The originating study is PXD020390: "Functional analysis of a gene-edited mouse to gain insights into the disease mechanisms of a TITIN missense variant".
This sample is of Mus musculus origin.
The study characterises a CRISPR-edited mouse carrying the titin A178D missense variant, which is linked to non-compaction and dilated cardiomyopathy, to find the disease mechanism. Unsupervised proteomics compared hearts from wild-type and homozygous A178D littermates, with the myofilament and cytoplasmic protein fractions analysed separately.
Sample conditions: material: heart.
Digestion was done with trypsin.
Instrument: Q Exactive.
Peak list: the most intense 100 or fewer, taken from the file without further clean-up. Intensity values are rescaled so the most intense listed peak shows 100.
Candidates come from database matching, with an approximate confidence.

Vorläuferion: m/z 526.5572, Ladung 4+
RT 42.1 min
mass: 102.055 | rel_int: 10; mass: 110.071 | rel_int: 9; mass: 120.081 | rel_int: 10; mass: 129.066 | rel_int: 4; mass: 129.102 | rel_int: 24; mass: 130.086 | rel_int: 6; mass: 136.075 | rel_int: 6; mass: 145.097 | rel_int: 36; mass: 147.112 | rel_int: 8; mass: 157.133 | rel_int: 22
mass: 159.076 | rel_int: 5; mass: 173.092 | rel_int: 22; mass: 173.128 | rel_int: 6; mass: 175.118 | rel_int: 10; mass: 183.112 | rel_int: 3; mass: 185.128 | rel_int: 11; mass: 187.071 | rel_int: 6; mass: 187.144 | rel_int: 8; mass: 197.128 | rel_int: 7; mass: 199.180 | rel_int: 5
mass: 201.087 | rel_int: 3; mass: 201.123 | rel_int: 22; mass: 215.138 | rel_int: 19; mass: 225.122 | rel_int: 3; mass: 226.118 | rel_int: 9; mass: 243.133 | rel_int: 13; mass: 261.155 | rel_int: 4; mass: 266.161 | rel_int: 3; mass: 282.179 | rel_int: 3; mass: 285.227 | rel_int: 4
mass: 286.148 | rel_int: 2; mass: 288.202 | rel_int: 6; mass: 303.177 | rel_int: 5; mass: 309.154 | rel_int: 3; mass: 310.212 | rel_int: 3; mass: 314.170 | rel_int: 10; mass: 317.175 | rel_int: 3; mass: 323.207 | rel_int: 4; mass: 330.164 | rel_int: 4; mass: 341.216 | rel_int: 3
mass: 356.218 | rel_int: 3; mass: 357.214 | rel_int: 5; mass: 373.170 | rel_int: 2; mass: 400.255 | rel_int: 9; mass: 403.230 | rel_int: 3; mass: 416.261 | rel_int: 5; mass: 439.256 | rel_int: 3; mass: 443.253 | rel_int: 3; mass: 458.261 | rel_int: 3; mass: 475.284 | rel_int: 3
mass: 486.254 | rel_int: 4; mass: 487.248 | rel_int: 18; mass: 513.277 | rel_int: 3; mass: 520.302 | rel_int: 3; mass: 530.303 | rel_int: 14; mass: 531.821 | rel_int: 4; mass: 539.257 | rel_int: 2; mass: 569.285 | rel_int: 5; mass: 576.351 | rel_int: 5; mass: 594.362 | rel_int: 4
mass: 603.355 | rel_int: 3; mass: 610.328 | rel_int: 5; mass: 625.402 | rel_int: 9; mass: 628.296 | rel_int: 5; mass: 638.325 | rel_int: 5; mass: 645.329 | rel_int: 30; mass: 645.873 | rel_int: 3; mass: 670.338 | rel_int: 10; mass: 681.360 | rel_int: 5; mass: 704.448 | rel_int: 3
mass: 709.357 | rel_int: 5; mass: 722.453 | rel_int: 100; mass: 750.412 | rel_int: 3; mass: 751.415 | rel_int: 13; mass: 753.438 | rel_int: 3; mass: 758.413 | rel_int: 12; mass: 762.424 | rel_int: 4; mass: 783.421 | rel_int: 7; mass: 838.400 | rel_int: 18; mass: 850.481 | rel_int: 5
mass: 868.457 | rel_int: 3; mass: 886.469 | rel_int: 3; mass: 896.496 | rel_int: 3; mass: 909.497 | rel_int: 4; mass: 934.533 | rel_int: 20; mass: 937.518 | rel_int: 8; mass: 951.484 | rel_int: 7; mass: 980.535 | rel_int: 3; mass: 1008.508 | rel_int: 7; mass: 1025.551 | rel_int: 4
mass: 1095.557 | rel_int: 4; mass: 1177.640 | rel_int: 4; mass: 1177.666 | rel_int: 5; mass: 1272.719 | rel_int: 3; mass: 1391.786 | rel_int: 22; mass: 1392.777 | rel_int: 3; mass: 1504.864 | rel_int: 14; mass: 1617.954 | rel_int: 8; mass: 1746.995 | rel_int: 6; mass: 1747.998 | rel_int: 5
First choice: TAAIEIITLDKPDPPKGPVK
Probability correct: 99%
Alternative assignments: n/a
PTMs: none
Formula: C96H163N23O29
Theoretical neutral mass: 2102.1987 Da
Error: +0.5 ppm
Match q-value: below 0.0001
Measured neutral mass: 2102.200 Da
Assigned peaks:
147.11 → y1
400.26 → y4
625.40 → y6
722.45 → y7
934.53 → y9
531.82 → y10(2+)
645.87 → y12(2+)
1391.79 → y13
1504.86 → y14
1617.95 → y15
1747.00 → y16
173.09 → b2
357.21 → b4
486.25 → b5
129.10 → y1-18
130.09 → y1-17
1272.72 → y12-18
226.12 → b3-18
145.10 → a2
458.26 → a5
314.17 → AIE internal
323.21 → PPK internal
330.16 → TLD internal
356.22 → IEI internal
576.35 → PPKGPV internal
102.06 → imm E
1748.00 → y16 M+1
Probably mixed in: GGLSAVDAFEIHVHK/3 at m/z 527.28, with y6 762.42, y7 909.50, y8 980.54, y9 1095.56